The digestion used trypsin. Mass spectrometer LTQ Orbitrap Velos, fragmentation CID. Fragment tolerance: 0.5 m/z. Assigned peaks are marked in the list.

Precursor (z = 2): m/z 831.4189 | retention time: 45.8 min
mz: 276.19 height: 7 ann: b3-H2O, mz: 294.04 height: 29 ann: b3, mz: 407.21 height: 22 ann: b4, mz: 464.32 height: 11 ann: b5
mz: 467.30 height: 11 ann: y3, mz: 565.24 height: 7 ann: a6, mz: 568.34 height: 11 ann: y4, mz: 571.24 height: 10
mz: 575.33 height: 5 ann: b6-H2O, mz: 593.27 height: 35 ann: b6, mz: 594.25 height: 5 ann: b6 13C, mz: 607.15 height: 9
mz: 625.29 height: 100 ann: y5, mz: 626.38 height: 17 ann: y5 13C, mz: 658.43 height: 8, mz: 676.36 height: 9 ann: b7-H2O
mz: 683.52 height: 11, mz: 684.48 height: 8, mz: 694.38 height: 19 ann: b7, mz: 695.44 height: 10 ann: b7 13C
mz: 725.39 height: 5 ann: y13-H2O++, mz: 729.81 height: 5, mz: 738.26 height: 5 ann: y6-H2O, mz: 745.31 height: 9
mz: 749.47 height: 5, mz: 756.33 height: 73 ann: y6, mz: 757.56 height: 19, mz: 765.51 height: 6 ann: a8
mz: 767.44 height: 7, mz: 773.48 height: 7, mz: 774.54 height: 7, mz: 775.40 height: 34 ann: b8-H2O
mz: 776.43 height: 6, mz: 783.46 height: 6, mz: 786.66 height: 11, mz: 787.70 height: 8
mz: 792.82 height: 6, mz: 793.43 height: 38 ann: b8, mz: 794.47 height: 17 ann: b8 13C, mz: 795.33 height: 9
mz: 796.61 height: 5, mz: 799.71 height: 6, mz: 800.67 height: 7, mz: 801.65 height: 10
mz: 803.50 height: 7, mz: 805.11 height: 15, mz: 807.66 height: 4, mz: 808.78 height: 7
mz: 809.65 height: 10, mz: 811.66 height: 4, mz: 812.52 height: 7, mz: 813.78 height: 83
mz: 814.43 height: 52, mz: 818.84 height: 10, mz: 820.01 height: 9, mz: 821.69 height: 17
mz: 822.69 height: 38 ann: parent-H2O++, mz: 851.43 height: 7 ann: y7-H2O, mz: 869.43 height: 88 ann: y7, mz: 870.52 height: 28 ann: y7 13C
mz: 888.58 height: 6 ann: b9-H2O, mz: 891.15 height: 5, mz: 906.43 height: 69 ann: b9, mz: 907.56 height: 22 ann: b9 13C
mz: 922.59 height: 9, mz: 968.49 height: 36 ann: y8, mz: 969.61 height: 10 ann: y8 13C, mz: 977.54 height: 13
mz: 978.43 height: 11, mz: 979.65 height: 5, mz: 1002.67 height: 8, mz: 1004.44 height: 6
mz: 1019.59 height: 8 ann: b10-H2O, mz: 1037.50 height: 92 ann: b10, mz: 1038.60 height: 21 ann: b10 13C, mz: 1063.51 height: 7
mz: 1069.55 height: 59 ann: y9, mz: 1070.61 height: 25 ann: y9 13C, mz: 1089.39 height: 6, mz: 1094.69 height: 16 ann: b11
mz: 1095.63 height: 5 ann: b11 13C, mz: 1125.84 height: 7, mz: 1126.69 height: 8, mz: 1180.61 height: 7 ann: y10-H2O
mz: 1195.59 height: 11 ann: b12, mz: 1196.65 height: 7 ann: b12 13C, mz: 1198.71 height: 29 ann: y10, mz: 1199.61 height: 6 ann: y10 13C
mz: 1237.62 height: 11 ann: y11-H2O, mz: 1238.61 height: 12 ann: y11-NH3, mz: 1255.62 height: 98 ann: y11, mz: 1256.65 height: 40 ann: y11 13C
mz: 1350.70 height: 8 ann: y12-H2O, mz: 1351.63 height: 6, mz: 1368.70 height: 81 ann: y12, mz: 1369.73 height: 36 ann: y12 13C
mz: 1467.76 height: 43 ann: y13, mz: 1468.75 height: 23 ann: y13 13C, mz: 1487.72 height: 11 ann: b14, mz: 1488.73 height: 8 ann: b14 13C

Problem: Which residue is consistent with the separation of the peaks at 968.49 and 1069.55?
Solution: The match is threonine (T): gap 101.06, residue mass 101.05.

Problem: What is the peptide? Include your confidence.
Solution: GHVLGETVLMGTYER (secure, 99%)

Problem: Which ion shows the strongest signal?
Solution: The peak at m/z 625.29 is y5: the last 5 residues (GTYER), charge 1+.

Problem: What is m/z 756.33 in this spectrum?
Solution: The signal at m/z 756.33 is annotated y6: the last 6 residues (MGTYER), charge 1+.

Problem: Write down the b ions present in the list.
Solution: b3, b4, b5, b6, b7, b8, b9, b10, b11, b12 and b14.